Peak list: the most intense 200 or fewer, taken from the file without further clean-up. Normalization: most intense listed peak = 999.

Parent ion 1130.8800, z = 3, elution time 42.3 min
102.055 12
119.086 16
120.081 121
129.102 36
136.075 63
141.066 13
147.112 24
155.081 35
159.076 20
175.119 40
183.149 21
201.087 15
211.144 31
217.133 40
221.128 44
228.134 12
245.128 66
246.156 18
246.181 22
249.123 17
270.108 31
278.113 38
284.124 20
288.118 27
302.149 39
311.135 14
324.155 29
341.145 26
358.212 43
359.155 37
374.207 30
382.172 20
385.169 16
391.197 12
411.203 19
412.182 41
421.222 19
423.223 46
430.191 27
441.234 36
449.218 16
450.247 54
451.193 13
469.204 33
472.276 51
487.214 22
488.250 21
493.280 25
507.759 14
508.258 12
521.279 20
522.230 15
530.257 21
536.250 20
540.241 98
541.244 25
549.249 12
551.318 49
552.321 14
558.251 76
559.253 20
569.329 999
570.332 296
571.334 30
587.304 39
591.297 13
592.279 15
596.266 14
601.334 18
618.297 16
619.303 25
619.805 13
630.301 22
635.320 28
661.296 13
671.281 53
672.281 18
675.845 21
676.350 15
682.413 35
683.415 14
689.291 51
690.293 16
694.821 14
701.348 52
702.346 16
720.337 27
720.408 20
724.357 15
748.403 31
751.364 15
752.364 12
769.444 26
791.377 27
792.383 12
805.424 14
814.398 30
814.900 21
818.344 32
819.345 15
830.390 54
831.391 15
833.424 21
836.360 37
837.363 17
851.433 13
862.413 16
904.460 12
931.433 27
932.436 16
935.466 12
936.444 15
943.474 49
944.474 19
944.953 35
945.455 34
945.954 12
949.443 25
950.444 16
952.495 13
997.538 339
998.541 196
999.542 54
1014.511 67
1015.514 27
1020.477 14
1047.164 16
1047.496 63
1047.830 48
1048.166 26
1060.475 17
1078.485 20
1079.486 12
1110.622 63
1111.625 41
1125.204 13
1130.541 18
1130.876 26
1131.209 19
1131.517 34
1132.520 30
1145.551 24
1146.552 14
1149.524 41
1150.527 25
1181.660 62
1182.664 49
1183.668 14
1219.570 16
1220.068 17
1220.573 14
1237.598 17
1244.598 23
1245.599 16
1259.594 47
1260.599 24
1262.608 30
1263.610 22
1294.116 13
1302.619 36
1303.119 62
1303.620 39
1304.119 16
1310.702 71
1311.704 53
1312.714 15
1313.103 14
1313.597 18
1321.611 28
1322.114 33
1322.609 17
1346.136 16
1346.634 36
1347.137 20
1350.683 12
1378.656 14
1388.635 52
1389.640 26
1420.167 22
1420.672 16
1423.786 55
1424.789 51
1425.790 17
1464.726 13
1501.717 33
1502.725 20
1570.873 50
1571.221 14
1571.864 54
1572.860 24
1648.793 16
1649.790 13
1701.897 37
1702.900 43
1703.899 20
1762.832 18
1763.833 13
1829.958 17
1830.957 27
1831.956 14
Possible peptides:
  FPLYNLGFGNNLNYNFLENMALENHGFAR selected as M+1: fairly confident, 90%
PTMs: none | Elemental formula: C156H221N41O43S | Share of listed intensity explained: 24% | Source protein: Inter-alpha-trypsin inhibitor heavy chain H3 (ITIH3, Q06033)
Fragment annotation: {"120.081": "imm F", "1014.511": "y9", "245.128": "b2", "136.075": "imm Y", "450.247": "y4", "830.390": "y7", "701.348": "y6", "1388.635": "y12", "943.474": "y8", "1259.594": "y11", "358.212": "b3", "217.133": "a2", "175.119": "y1", "587.304": "y5", "1322.114": "y23^2 isotope", "1501.717": "y13", "748.403": "b6", "374.207": "internal PLY", "635.320": "b5", "1321.611": "y23^2", "1015.514": "y9 isotope", "1130.876": "precursor^3 isotope", "1389.640": "y12 isotope", "619.303": "b5-NH3 isotope", "493.280": "a4", "1260.599": "y11 isotope", "1145.551": "y10", "630.301": "y11^2", "488.250": "internal PLYN", "720.408": "a6", "521.279": "b4", "1502.725": "y13 isotope", "944.474": "y8 isotope", "1131.209": "precursor^3 2nd isotope", "1313.597": "y23-NH3^2 isotope", "246.156": "y2", "1762.832": "y15", "1130.541": "precursor^3", "601.334": "internal PLYNL", "1220.068": "y21^2 isotope", "1322.609": "y23^2 2nd isotope", "1237.598": "b11", "618.297": "b5-NH3", "1219.570": "y21^2", "1648.793": "y14", "702.346": "y6 isotope", "831.391": "y7 isotope", "751.364": "y13^2", "694.821": "y12^2", "1020.477": "y17^2", "507.759": "y9^2", "805.424": "b7", "1220.573": "y21^2 2nd isotope", "1313.103": "y23-NH3^2", "1146.552": "y10 isotope", "952.495": "b8", "1763.833": "y15 isotope", "1464.726": "b13", "1649.790": "y14 isotope", "935.466": "b8-NH3", "102.055": "imm E", "1350.683": "b12", "391.197": "internal LYN", "508.258": "y9^2 isotope"}

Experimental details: Sample species: Homo sapiens. Conditions of this sample: material: blood plasma; clinical group: obesity; extract: undepleted plasma digest. Enzymatic digestion was performed using trypsin. These are HCD spectra.